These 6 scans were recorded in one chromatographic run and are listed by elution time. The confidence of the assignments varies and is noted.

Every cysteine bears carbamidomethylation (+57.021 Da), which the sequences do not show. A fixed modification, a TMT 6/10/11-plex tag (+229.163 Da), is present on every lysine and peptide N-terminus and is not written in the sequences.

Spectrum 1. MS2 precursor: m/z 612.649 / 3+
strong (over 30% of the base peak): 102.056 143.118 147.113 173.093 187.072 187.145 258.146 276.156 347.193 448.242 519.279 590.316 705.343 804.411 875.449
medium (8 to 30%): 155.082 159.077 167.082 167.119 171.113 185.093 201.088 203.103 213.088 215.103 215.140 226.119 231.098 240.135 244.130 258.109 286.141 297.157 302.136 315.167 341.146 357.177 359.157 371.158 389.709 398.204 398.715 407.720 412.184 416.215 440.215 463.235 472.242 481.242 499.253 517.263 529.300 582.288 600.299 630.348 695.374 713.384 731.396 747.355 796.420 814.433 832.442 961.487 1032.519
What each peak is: no assignments
Possible sequences: unknown

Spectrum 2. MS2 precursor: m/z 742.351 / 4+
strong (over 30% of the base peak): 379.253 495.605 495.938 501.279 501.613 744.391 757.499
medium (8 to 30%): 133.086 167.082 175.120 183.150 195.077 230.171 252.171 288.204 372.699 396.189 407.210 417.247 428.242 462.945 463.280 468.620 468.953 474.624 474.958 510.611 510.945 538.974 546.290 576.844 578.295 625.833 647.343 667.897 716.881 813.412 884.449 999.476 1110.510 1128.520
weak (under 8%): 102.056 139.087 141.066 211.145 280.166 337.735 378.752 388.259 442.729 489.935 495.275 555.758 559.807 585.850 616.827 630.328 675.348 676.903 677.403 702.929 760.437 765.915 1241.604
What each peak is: y1 at 175.12; y2 at 288.20; y3 at 417.25; y4 at 546.29; y5 at 647.34; y6 at 744.39; y6^2 at 372.70; b2^2 at 337.74; b3^2 at 428.24; b7^2 at 625.83; y7-H3PO4 at 813.41; y7-H3PO4^2 at 407.21; y8-H3PO4 at 884.45; y8-H3PO4^2 at 442.73; y9-H3PO4 at 999.48; y10-H3PO4 at 1128.52; y11-H3PO4 at 1241.60; b3-H3PO4 at 757.50; b3-H3PO4^2 at 379.25; b6-H2O^2 at 559.81; b7-H3PO4^2 at 576.84; b7-H2O^2 at 616.83; b9-H3PO4^2 at 716.88; int. PI-CO at 183.15; int. PI at 211.15; int. PPSN at 396.19; imm(E) at 102.06; cleaved tag at 230.17
Possible sequences:
1. SKT[Phospho]PPSNLS[Phospho]PIEDAS[Phospho]PTEELR (60%)
2. S[Phospho]KTPPSNLS[Phospho]PIEDAS[Phospho]PTEELR (15%)
3. SKT[Phospho]PPS[Phospho]NLSPIEDAS[Phospho]PTEELR (15%)
Source protein: Protein bassoon (Bsn, O88737)

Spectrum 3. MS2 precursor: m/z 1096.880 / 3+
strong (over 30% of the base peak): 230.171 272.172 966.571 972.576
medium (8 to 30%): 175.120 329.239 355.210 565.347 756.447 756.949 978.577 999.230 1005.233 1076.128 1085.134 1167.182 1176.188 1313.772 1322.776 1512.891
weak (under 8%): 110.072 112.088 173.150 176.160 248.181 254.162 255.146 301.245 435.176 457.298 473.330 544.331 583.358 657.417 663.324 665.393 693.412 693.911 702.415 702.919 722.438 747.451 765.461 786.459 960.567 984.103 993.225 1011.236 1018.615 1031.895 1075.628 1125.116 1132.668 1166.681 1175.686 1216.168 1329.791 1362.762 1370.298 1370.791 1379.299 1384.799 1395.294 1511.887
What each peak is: y1 at 175.12; y2 at 272.17; y5 at 663.32; b1 at 329.24; b2 at 457.30; b3 at 544.33; b4 at 657.42; b5 at 786.46; b8 at 1329.79; b8^2 at 665.39; y2-H2O at 254.16; y2-NH3 at 255.15; y3-H3PO4 at 355.21; y3-H2O at 435.18; y5-H3PO4 at 565.35; b10-H3PO4 at 1511.89; b10-H3PO4^2 at 756.45; a1 at 301.25; imm(R-NH3) at 112.09; cleaved tag at 230.17; b10-H3PO4^2 13C at 756.95; b10-H3PO4 13C at 1512.89
Possible sequences:
1. VQSLEGEKLS[Phospho]PKS[Phospho]DIS[Phospho]PLT[Phospho]PR (95%)
Formula: C123[13C]12H233N30[15N]3O52P4
Source protein: Microtubule-associated protein 1B (Map1b, P14873)

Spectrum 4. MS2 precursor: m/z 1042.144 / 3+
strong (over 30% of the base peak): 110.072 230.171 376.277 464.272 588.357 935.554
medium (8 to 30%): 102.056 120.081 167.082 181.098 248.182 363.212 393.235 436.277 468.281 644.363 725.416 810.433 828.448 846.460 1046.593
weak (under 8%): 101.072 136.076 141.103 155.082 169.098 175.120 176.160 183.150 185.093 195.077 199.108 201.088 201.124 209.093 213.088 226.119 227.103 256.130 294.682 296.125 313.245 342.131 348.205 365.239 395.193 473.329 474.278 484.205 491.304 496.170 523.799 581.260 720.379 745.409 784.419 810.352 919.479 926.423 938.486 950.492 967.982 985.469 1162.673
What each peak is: y1 at 376.28; y2 at 491.30; y3 at 588.36; y3^2 at 294.68; y4 at 725.42; y4^2 at 363.21; y6 at 935.55; y6^2 at 468.28; y8 at 1162.67; b1 at 393.24; b2 at 464.27; y2-NH3 at 474.28; y7-NH3 at 1046.59; y7-NH3^2 at 523.80; b4-H3PO4 at 644.36; b5-H3PO4 at 745.41; b6-H3PO4 at 926.42; a1 at 365.24; a2 at 436.28; int. AP-CO at 141.10; int. AP at 169.10; int. PD-CO at 185.09; int. PE-CO at 199.11; int. PE-H2O at 209.09; int. PD at 213.09; int. QP at 226.12; int. PE at 227.10; int. PED at 342.13; int. PLH at 348.21; imm(Q) at 101.07; imm(E) at 102.06; imm(H) at 110.07; imm(F) at 120.08; imm(Y) at 136.08; cleaved tag at 230.17
Possible sequences:
1. YAPT[Phospho]TT[Phospho]PS[Phospho]PEDGFEVQPLHPDK (55%)
2. YAPTT[Phospho]T[Phospho]PS[Phospho]PEDGFEVQPLHPDK (40%)
Source protein: Sodium- and chloride-dependent glycine transporter 1 (Slc6a9, P28571)

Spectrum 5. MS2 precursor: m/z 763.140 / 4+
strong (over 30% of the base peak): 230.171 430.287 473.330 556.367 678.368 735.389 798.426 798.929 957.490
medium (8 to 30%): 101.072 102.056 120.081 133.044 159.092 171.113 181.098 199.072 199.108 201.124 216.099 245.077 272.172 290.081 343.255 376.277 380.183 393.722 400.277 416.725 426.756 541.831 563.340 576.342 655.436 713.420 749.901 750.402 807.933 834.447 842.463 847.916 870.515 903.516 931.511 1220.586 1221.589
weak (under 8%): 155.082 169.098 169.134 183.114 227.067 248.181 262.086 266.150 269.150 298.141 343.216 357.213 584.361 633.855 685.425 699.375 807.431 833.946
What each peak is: y2 at 272.17; y7^2 at 541.83; b1 at 343.26; b2 at 430.29; b4 at 713.42; b5 at 842.46; b6 at 957.49; y8-H3PO4^2 at 576.34; y9-H3PO4^2 at 633.86; y10-H3PO4^2 at 699.38; y11-H3PO4^2 at 749.90; y12-H3PO4^2 at 798.43; y13-H3PO4^2 at 833.95; a4 at 685.43; imm(Q) at 101.07; imm(E) at 102.06; imm(W) at 159.09; cleaved tag at 230.17; y11-H3PO4^2 13C at 750.40; y12-H3PO4^2 13C at 798.93; y13-H3PO4^2 13C at 834.45
Possible sequences:
1. LSPWEDLSQAPTMDS[Phospho]PLEKNPR (98%)
Formula: C125[13C]8H212N31[15N]2O44PS
Source protein: Phospholipid phosphatase-related protein type 2 (Plppr2, Q8VCY8)

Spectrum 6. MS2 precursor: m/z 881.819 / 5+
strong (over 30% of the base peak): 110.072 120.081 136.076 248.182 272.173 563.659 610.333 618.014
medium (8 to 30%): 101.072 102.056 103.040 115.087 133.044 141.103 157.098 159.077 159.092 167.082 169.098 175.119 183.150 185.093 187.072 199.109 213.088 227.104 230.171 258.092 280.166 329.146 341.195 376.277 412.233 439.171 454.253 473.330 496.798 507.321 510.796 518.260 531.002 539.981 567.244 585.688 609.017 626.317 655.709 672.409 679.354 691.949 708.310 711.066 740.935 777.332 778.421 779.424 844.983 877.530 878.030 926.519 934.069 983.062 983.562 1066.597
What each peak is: y1 at 175.12; y2 at 272.17; y3 at 439.17; y6 at 708.31; b5^2 at 454.25; b6^2 at 510.80; b9^2 at 672.41; b10^2 at 740.94; b11^3 at 539.98; b12^2 at 844.98; b12^3 at 563.66; b13^2 at 926.52; b13^3 at 618.01; b14^2 at 983.06; b14^3 at 655.71; y3-H3PO4 at 341.20; y4-H3PO4 at 412.23; y6-H3PO4 at 610.33; y7-H3PO4 at 777.33; y10-H3PO4^2 at 567.24; b10-H3PO4^2 at 691.95; b13-H3PO4^2 at 877.53; b14-H3PO4^2 at 934.07; b16-NH3^2 at 1066.60; int. GV at 157.10; int. AS at 159.08; int. PS-H2O at 167.08; int. PS at 185.09; int. DA at 187.07; int. PT at 199.11; int. PC at 258.09; int. GGVD at 329.15; imm(Q) at 101.07; imm(H) at 110.07; imm(C(cam)) at 133.04; imm(Y) at 136.08; cleaved tag at 230.17; b13-H3PO4^2 13C at 878.03; b14^2 13C at 983.56
Possible sequences:
1. RLS[Phospho]LQLPILHHAYLPSIGGVDASCVS[Phospho]PCVS[Phospho]PTAS[Phospho]PR (65%)
2. RLS[Phospho]LQLPILHHAYLPSIGGVDAS[Phospho]CVSPCVS[Phospho]PTAS[Phospho]PR (15%)
3. RLS[Phospho]LQLPILHHAYLPS[Phospho]IGGVDASCVSPCVS[Phospho]PTAS[Phospho]PR (5%)
Source protein: Gamma-aminobutyric acid type B receptor subunit 2 (Gabbr2, Q80T41)

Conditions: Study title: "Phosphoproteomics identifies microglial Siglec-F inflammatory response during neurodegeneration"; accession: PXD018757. The analysed material came from Mus musculus. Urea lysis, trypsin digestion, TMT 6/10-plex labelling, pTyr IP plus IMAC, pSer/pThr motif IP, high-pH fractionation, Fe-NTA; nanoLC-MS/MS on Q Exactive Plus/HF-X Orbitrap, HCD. The sample: method: TMT labelled, phosphopeptide enrichment, LC-MS/MS. Peptides were generated by digestion with trypsin. Frag. method: HCD.